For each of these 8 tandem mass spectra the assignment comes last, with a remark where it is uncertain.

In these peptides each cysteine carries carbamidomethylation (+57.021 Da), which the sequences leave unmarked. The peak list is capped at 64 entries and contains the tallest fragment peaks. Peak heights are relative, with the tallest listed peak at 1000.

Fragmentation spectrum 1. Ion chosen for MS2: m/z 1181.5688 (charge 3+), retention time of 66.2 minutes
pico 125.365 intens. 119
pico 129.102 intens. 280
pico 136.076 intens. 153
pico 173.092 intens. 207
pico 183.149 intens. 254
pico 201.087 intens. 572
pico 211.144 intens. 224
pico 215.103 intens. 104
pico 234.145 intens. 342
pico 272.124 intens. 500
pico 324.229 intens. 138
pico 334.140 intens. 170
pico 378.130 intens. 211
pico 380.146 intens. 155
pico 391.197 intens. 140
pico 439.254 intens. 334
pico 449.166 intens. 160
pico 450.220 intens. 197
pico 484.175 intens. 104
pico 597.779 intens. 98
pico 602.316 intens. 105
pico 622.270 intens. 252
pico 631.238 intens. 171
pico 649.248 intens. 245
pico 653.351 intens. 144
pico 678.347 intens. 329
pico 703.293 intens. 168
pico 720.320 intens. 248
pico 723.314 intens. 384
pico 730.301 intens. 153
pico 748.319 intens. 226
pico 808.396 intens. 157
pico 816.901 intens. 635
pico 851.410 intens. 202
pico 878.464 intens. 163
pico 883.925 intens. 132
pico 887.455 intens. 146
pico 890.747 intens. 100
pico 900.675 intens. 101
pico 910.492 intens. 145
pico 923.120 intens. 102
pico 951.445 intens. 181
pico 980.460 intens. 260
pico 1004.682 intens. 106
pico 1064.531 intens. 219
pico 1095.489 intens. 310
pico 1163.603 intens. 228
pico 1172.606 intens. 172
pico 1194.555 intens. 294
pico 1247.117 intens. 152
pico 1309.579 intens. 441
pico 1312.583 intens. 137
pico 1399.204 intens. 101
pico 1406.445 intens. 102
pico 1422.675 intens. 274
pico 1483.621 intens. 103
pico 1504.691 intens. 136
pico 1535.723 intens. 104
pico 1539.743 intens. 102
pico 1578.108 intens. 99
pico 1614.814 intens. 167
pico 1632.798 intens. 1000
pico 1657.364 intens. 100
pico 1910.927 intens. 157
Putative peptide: AEAFDDVVGETVGKTDYIPLLDVDEKTGN[+0.9840]SESK (confidence 0.99)
Calculated mass: 3541.6835 Da | Mass error: +0.3 ppm | Backbone bonds with an ion: 15 of 32 | Species: Homo sapiens
Matched peaks: {"y2": 234.15, "y4": 450.22, "y6": 622.27, "y7": 723.31, "y8": 851.41, "y9": 980.46, "y10": 1095.49, "y11": 1194.56, "y11^2": 597.78, "y12": 1309.58, "y13": 1422.68, "y15": 1632.80, "y15^2": 816.90, "b2": 201.09, "b3": 272.12, "b6": 649.25, "b7": 748.32, "b18": 1910.93, "y1-H2O": 129.10, "y15-NH3^2": 808.40, "y23-NH3^2": 1247.12, "b6-H2O": 631.24, "b7-H2O": 730.30, "a2": 173.09, "a7": 720.32, "internal-IP-CO": 183.15, "internal-IP": 211.14, "internal-DV": 215.10, "internal-IPL": 324.23, "internal-AFD": 334.14, "internal-FDD": 378.13, "internal-TDY": 380.15, "internal-PLLD": 439.25, "internal-AFDD": 449.17, "internal-PLLDVD": 653.35, "immonium Y": 136.08}

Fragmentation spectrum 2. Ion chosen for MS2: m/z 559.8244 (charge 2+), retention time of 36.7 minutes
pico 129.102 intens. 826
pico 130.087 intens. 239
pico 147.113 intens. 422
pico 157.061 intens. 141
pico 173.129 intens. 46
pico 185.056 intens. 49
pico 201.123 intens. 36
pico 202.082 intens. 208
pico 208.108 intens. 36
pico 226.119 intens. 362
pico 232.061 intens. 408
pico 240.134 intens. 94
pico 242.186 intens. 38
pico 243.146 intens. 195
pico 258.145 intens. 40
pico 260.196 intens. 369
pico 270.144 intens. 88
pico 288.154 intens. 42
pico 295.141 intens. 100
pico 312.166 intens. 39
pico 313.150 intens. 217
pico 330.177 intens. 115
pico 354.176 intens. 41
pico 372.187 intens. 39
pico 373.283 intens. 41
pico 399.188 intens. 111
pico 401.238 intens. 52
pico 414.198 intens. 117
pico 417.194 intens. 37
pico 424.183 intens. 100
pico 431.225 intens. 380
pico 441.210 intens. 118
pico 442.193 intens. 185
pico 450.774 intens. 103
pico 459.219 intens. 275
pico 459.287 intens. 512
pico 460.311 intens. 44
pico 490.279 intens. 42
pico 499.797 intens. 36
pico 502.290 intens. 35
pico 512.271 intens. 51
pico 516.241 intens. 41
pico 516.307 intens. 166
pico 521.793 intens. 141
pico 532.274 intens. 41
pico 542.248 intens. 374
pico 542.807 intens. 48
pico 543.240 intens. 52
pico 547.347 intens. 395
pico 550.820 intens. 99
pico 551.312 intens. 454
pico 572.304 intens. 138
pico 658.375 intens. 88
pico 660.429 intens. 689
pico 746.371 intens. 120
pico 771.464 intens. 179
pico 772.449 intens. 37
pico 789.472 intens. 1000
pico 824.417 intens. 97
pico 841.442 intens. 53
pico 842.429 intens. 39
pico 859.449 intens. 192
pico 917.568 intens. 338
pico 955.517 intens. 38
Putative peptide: SNKEISSILK (confidence 0.99)
Calculated mass: 1117.6343 Da | Mass error: -0.0 ppm | Backbone bonds with an ion: 9 of 9 | Species: Homo sapiens
Matched peaks: {"y1": 147.11, "y2": 260.20, "y3": 373.28, "y4": 460.31, "y5": 547.35, "y6": 660.43, "y7": 789.47, "y8": 917.57, "y8^2": 459.29, "y9^2": 516.31, "b2": 202.08, "b3": 330.18, "b4": 459.22, "b5": 572.30, "b7": 746.37, "b8": 859.45, "y1-H2O": 129.10, "y1-NH3": 130.09, "y2-H2O": 242.19, "y7-H2O": 771.46, "y7-NH3": 772.45, "y8-NH3^2": 450.77, "b2-NH3": 185.06, "b3-H2O": 312.17, "b3-NH3": 313.15, "b4-H2O": 441.21, "b4-NH3": 442.19, "b8-H2O": 841.44, "b8-NH3": 842.43, "b9-NH3": 955.52, "a4": 431.23, "parent-H2O^2": 550.82, "parent-NH3^2": 551.31, "internal-IS-CO": 173.13, "internal-IS": 201.12, "internal-KE-H2O": 240.13, "internal-NK": 243.15, "internal-KE": 258.15, "internal-ISS-H2O": 270.14, "internal-ISS": 288.15, "internal-NKE-H2O": 354.18, "internal-NKE": 372.19, "internal-ISSI": 401.24}

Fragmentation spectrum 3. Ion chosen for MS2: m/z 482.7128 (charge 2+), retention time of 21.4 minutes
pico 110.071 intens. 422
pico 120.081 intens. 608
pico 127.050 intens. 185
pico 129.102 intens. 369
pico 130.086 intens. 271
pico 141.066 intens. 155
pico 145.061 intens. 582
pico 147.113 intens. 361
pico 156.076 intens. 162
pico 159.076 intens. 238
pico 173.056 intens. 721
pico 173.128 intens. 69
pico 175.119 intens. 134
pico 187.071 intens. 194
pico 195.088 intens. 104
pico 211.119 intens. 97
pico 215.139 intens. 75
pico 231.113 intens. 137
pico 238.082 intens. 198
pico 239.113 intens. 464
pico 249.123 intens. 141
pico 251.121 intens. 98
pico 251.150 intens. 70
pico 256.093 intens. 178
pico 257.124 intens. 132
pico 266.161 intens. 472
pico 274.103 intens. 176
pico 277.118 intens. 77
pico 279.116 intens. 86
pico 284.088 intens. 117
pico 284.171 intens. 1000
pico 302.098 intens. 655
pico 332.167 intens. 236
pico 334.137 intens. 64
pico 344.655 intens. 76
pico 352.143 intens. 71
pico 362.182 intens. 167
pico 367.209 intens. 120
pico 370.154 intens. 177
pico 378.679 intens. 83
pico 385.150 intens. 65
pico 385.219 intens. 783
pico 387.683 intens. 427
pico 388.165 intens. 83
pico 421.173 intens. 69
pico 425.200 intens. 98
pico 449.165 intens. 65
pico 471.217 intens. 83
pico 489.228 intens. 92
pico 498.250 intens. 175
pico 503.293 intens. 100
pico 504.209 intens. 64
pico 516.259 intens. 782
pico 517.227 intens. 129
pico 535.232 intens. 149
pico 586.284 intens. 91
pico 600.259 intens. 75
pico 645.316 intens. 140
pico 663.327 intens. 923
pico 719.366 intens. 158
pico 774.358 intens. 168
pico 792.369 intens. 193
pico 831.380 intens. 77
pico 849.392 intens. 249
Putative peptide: N[+0.9840]GEFMTHK (confidence 0.99)
Calculated mass: 963.4120 Da | Mass error: -1.0 ppm | Backbone bonds with an ion: 7 of 7 | Species: Homo sapiens
Matched peaks: {"y1": 147.11, "y2": 284.17, "y3": 385.22, "y4": 516.26, "y5": 663.33, "y5^2": 332.17, "y6": 792.37, "y7": 849.39, "y7^2": 425.20, "b2": 173.06, "b3": 302.10, "b4": 449.17, "y1-H2O": 129.10, "y1-NH3": 130.09, "y2-H2O": 266.16, "y3-H2O": 367.21, "y4-H2O": 498.25, "y5-H2O": 645.32, "y6-H2O": 774.36, "y6-H2O^2": 387.68, "y7-H2O": 831.38, "b3-H2O": 284.09, "a2": 145.06, "a3": 274.10, "a4": 421.17, "internal-GE-CO": 159.08, "internal-GE": 187.07, "internal-TH-CO": 211.12, "internal-TH": 239.11, "internal-EF-CO": 249.12, "internal-FM-CO": 251.12, "internal-EF": 277.12, "internal-FM": 279.12, "internal-GEF": 334.14, "internal-MTH-H2O": 352.14, "internal-MTH": 370.15, "immonium H": 110.07, "immonium F": 120.08}

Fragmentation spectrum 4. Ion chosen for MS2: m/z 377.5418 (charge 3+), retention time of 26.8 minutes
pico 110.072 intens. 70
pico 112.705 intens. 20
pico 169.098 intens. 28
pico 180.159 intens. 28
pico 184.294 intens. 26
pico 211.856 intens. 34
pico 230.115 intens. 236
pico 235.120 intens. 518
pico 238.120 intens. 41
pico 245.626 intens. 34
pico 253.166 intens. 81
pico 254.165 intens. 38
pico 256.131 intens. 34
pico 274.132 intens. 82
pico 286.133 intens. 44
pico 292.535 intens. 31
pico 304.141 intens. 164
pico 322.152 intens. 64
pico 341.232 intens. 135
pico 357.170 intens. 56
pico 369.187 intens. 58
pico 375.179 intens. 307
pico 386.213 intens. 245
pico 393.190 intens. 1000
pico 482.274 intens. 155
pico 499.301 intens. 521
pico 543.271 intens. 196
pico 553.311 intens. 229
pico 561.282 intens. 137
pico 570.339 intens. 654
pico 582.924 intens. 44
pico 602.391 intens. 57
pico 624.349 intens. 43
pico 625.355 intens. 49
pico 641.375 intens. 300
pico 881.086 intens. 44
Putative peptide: HPSAPAALRPN (confidence 0.99)
Calculated mass: 1129.5992 Da | Mass error: +3.8 ppm | Backbone bonds with an ion: 8 of 10 | Species: Homo sapiens
Matched peaks: {"y2": 230.12, "y3": 386.21, "y4": 499.30, "y5": 570.34, "y6": 641.38, "b2": 235.12, "b3": 322.15, "b4": 393.19, "b5^2": 245.63, "b6": 561.28, "y3-NH3": 369.19, "y4-NH3": 482.27, "y5-NH3": 553.31, "y6-NH3": 624.35, "b3-H2O": 304.14, "b4-H2O": 375.18, "b6-H2O": 543.27, "internal-AP": 169.10, "internal-PSA-H2O": 238.12, "internal-RP": 254.17, "internal-PSA": 256.13, "internal-ALR": 341.23, "immonium H": 110.07}

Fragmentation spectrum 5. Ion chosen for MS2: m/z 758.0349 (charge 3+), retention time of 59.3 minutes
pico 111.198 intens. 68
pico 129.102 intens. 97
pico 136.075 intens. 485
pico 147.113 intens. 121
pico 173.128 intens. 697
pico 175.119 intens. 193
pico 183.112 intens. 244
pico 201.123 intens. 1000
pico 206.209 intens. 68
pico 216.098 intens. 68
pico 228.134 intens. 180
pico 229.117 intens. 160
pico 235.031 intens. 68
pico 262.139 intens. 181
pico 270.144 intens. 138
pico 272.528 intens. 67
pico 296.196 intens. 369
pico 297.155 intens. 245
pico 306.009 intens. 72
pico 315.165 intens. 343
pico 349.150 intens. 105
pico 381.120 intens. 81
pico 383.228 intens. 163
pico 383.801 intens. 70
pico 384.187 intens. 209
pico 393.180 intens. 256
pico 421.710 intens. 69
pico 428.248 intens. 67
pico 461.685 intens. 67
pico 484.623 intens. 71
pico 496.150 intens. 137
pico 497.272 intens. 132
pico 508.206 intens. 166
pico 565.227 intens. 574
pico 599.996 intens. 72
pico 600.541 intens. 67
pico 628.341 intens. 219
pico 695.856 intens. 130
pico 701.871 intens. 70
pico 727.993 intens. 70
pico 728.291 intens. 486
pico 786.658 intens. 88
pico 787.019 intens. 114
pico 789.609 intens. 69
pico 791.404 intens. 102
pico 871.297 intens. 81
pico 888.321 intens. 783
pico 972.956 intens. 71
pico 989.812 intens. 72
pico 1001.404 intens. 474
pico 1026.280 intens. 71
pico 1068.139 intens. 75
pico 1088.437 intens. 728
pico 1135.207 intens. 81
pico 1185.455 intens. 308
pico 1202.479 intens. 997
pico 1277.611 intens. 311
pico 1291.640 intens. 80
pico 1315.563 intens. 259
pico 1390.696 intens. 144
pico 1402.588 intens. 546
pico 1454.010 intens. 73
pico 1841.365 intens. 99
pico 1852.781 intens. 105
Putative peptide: [+42.0106]-WRPFKISLNSLCYGDMDK (confidence 0.90) or WRPFK[+42.0106]ISLNSLCYGDMDK (confidence 0.10)
The site of the modification is ambiguous.
Calculated mass: 2271.0816 Da | Mass error: +0.5 ppm | Backbone bonds with an ion: 13 of 17 | Species: Homo sapiens
Matched peaks (best match): {"y1": 147.11, "y2": 262.14, "y3": 393.18, "y4": 508.21, "y5": 565.23, "y6": 728.29, "y7": 888.32, "y8": 1001.40, "y9": 1088.44, "y10": 1202.48, "y11": 1315.56, "y12": 1402.59, "b4^2": 315.17, "y1-H2O": 129.10, "y7-NH3": 871.30, "y10-NH3": 1185.46, "internal-IS-CO": 173.13, "internal-IS-H2O": 183.11, "internal-IS": 201.12, "internal-LN": 228.13, "internal-CYG": 381.12, "internal-ISLN": 428.25, "internal-CYGD": 496.15, "immonium Y": 136.08}

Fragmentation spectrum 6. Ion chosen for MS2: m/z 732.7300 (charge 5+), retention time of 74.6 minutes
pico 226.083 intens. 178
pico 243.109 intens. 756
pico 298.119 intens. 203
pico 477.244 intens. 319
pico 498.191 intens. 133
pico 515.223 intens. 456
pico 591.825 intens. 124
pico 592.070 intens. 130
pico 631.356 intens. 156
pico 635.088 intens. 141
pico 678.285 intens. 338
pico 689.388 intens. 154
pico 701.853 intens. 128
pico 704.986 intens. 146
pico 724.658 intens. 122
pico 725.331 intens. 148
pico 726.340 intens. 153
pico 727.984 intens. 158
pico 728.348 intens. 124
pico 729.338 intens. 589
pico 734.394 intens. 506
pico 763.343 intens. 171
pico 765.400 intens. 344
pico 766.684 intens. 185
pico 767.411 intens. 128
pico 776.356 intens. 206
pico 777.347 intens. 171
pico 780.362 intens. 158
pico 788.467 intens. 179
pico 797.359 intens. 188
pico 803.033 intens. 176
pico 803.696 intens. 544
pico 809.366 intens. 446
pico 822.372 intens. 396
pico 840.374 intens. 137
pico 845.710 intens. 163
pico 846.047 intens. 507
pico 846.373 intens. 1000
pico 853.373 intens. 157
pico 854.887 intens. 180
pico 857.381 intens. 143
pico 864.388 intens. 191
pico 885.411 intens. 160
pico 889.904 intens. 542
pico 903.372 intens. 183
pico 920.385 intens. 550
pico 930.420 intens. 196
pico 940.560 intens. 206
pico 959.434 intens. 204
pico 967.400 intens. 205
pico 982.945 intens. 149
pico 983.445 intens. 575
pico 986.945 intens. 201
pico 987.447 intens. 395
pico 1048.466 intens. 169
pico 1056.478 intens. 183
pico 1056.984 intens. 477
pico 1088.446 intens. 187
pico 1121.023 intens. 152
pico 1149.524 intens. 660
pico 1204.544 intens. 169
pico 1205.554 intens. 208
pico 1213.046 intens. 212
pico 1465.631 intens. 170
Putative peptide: NQSQGYNQWQQGQFWGQKPWSQHYHQGYY picked at isotope +1 (confidence 0.85) or something else (confidence 0.15)
Calculated mass: 3657.5987 Da | Backbone bonds with an ion: 11 of 28 | Species: Homo sapiens
Matched peaks: {"y7": 967.40, "y11": 1465.63, "y12^2": 797.36, "y14^2": 889.90, "y15^2": 982.95, "y16^2": 1056.48, "y19^2": 1213.05, "b2": 243.11, "b5": 515.22, "b6": 678.29, "b8": 920.39, "y19-NH3^2": 1204.54, "b2-NH3": 226.08, "b5-NH3": 498.19, "b9-H2O": 1088.45, "y15^2+i": 983.45, "y16^2+i": 1056.98}

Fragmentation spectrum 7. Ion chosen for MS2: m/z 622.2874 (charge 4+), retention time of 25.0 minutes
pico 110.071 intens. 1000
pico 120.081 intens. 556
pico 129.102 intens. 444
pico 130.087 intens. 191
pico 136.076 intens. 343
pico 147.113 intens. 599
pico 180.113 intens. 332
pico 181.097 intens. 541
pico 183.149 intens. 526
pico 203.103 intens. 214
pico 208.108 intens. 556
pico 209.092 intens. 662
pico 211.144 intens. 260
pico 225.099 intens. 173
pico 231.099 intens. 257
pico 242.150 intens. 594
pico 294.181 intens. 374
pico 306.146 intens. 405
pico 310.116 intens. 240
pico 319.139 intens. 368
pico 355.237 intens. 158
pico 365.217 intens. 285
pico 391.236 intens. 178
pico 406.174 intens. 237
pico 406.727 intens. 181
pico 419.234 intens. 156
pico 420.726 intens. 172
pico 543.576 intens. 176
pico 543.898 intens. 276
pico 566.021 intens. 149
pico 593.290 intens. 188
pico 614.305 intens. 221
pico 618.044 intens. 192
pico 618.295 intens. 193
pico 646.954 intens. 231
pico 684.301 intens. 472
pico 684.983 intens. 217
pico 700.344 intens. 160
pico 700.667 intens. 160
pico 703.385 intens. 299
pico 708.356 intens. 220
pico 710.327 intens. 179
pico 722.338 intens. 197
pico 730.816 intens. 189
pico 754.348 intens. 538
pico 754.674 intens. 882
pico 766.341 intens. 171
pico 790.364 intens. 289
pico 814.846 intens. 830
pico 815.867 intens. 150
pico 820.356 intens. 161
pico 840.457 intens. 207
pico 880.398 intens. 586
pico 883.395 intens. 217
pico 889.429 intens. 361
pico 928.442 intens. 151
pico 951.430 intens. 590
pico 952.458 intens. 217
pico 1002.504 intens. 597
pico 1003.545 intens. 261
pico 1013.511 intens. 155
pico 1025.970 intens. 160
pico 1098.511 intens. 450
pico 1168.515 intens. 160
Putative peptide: QPPLLGDHPAEYGGPHGGYHSHY (confidence 0.90)
Calculated mass: 2485.1200 Da | Mass error: +0.2 ppm | Backbone bonds with an ion: 10 of 22 | Species: Homo sapiens
Matched peaks: {"y2": 319.14, "y3": 406.17, "y7": 820.36, "y11": 1168.52, "y13^2": 730.82, "y14^2": 766.34, "y15^2": 814.85, "y15^3": 543.58, "y16^2": 883.40, "y19^3": 684.30, "y21^3": 754.35, "b2-H2O": 208.11, "b2-NH3": 209.09, "b3-NH3": 306.15, "b4-NH3": 419.23, "b7-H2O": 703.39, "b8-H2O": 840.46, "b8-H2O^2": 420.73, "parent-NH3^4": 618.04, "internal-GDH": 310.12, "immonium H": 110.07, "immonium Y": 136.08, "parent-NH3^4+i": 618.30}

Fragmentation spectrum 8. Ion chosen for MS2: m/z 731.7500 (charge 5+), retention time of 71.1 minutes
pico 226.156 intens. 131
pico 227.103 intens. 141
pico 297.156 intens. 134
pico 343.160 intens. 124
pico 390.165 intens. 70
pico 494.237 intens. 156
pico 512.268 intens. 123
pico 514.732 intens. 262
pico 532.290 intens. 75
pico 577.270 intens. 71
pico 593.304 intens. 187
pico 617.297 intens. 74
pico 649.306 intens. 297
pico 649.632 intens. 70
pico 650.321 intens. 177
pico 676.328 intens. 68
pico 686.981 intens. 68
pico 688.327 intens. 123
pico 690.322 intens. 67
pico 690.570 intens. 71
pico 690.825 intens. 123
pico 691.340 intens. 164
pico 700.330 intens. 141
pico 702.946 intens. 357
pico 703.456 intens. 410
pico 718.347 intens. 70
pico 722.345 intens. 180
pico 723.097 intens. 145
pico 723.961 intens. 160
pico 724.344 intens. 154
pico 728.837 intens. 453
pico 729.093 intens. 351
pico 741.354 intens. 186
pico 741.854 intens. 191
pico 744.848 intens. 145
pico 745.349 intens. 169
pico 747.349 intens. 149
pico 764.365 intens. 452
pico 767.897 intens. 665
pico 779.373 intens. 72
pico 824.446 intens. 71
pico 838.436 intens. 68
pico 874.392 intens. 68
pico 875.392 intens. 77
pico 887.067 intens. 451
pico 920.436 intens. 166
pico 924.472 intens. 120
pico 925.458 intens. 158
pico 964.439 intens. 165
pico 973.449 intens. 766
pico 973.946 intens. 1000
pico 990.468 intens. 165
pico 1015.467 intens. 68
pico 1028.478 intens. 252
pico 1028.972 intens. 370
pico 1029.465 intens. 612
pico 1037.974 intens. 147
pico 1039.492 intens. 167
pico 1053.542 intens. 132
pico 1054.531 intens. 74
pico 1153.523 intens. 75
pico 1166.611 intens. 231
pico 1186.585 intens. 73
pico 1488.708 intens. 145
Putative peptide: PHSTAVGNPEYLNTVQPTCVNSTFDSPAHWAQK picked at isotope +1 (confidence 0.65) or PHSTAVGNPEYLNTVQ[+0.9840]PTCVNSTFDSPAHWAQK (confidence 0.20)
Species: Homo sapiens
Matched peaks (best match): {"y4": 532.29, "y8": 924.47, "y9": 1039.49, "y10": 1186.59, "y13": 1488.71, "y13^2": 744.85, "y15^2": 874.39, "y17^2": 973.45, "y17^3": 649.31, "b5": 494.24, "b6": 593.30, "b6^2": 297.16, "b7": 650.32, "b8": 764.37, "b10": 990.47, "b11": 1153.52, "b11^2": 577.27, "b13^2": 690.83, "b14^2": 741.35, "y17-H2O^2": 964.44, "y18-H2O^2": 1028.48, "y18-NH3^2": 1028.97, "b8-NH3": 747.35, "internal-PEY": 390.17, "internal-PEYLN": 617.30, "internal-PEYLNT": 718.35, "b14^2+i": 741.85, "y13^2+i": 745.35, "y17^2+i": 973.95}

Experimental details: Taxon: Homo sapiens. Ion dissociation was performed by HCD.